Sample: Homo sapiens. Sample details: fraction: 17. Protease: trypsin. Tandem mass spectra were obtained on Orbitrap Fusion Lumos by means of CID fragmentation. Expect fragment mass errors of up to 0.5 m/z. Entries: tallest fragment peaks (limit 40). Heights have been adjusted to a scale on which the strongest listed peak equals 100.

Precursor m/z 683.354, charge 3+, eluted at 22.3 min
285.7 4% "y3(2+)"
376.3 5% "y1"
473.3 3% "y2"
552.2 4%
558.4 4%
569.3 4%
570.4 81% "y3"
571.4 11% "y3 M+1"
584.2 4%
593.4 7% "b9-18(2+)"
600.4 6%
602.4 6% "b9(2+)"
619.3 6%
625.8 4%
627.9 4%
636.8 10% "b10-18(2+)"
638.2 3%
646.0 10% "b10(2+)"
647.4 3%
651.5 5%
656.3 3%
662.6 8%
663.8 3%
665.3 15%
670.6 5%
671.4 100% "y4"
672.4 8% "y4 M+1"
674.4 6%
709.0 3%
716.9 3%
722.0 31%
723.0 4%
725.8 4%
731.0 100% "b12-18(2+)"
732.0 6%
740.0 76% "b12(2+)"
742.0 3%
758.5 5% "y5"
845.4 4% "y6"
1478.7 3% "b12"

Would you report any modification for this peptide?
Yes. Modification list: a TMT 6/10/11-plex tag on the N-terminus, carbamidomethylation on C2 and a TMT 6/10/11-plex tag on K15.

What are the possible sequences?
[+229.1629]-NC[+57.0215]HTASTTTSSTPPK[+229.1629]
Estimated probability: 0.99